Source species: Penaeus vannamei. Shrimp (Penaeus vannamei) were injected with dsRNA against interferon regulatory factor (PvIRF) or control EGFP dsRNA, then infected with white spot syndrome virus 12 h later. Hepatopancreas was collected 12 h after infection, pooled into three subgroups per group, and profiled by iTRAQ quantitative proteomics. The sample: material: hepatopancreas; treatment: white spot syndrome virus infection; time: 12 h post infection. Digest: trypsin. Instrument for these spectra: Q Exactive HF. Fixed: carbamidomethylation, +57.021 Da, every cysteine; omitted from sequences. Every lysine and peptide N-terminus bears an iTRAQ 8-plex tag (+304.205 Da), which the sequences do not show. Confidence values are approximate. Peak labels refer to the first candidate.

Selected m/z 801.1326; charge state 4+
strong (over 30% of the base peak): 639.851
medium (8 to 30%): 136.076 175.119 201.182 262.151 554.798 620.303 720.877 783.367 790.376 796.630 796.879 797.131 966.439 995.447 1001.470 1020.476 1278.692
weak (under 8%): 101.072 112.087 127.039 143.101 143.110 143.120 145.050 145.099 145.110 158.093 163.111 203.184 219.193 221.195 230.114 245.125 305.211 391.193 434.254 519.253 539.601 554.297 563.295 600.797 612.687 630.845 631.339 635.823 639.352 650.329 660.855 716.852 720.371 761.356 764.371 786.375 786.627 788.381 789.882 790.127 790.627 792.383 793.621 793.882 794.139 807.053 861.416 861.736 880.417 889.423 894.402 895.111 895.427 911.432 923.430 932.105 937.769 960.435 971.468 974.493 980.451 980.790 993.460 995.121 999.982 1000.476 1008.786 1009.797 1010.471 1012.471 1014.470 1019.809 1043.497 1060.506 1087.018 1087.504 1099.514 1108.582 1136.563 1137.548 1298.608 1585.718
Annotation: no ion series assigned
Match: not identified
Measured neutral mass: 3200.501 Da